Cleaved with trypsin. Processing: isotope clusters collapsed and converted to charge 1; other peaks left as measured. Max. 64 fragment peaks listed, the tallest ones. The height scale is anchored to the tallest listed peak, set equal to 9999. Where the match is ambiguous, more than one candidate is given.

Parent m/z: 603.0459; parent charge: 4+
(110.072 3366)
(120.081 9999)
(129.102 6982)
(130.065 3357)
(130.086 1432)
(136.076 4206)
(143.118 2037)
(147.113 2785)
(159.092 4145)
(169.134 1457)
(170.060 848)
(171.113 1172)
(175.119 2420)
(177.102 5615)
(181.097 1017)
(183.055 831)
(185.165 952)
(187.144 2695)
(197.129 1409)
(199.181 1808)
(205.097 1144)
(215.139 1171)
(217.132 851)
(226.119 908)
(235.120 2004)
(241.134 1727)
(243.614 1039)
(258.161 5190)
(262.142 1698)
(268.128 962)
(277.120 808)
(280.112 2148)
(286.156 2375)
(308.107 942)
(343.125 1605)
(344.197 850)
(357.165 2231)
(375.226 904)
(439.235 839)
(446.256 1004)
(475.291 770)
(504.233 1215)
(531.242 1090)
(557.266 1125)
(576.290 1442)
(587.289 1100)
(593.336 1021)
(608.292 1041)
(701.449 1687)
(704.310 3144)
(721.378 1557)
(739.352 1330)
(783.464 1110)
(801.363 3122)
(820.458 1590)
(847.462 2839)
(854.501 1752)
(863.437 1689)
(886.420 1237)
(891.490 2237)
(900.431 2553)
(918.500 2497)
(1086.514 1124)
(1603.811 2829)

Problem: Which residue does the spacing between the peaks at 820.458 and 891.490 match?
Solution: The peaks are 71.032 apart, matching alanine (A) with residue mass 71.037.

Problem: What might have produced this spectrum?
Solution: HQHTAEPVWSPTM[Oxidation]AGGLFAIDK (secure)

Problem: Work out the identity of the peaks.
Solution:
  110.072 immonium H
  120.081 immonium F
  129.102 y_1-H2O
  130.086 y_1-NH3
  147.113 y_1
  159.092 immonium W
  243.614 b_4-H2O^2
  262.142 y_2
  375.226 y_3
  446.256 y_4
  504.233 b_4
  557.266 b_5-H2O
  593.336 y_5
  704.310 b_6
  801.363 b_7
  820.458 y_8
  891.490 y_9
  900.431 b_8
  1086.514 b_9